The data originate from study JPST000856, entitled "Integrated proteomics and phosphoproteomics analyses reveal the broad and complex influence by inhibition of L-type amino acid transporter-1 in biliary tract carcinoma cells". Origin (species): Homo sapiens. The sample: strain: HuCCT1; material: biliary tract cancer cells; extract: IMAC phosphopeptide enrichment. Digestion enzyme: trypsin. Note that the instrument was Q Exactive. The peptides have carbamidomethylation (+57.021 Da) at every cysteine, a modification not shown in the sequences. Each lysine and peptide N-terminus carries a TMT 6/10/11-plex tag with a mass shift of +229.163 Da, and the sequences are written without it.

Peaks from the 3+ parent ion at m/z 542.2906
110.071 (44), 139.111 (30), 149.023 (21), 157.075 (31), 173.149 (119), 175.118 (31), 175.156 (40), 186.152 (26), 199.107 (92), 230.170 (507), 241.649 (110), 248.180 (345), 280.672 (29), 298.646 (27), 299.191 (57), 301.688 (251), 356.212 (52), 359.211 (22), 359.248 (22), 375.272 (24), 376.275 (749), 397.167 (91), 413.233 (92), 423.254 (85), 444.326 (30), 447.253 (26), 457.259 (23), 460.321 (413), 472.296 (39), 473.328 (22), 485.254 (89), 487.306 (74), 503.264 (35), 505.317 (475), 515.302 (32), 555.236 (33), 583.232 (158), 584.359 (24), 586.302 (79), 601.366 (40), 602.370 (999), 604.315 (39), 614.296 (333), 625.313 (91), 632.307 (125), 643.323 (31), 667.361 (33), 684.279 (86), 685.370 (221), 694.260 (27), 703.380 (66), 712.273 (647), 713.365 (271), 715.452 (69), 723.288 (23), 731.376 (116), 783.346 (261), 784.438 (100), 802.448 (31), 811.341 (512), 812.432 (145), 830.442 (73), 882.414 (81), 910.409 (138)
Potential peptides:
1. LET[Phospho]QELEPK, probability 95%
Elemental formula: C63[13C]8H120N13[15N]2O25P; Calculated mass: 1623.8526 Da; Mass error: -1.6 ppm; Matched intensity: 35%; Cleavages seen: 5 of 8; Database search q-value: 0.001; From protein: Tubulin polyglutamylase TTLL5 (TTLL5, Q6EMB2); Residues: 650-658; Observed mass: 1623.850 Da; Order not shown by the fragments: L1-E2, T3-E5
Peak identities:
110.071 44 ?
139.111 30 ?
149.023 21 ?
157.075 31 ?
173.149 119 ?
175.118 31 ?
175.156 40 ?
186.152 26 ?
199.107 92 ?
230.170 507 whole tag
241.649 110 ?
248.180 345 ?
280.672 29 ?
298.646 27 ?
299.191 57 ?
301.688 251 y3++
356.212 52 ?
359.211 22 ?
359.248 22 y1-NH3
375.272 24 ?
376.275 749 y1
397.167 91 ?
413.233 92 ?
423.254 85 ?
444.326 30 ?
447.253 26 ?
457.259 23 ?
460.321 413 ?
472.296 39 b2
473.328 22 y2
485.254 89 ?
487.306 74 ?
503.264 35 ?
505.317 475 ?
515.302 32 ?
555.236 33 ?
583.232 158 ?
584.359 24 y3-H2O
586.302 79 ?
601.366 40 ?
602.370 999 y3
604.315 39 ?
614.296 333 ?
625.313 91 a3
632.307 125 ?
643.323 31 ?
667.361 33 ?
684.279 86 ?
685.370 221 ?
694.260 27 ?
703.380 66 ?
712.273 647 ?
713.365 271 ?
715.452 69 y4
723.288 23 ?
731.376 116 ?
783.346 261 ?
784.438 100 ?
802.448 31 ?
811.341 512 ?
812.432 145 b5-H3PO4
830.442 73 ?
882.414 81 a5
910.409 138 b5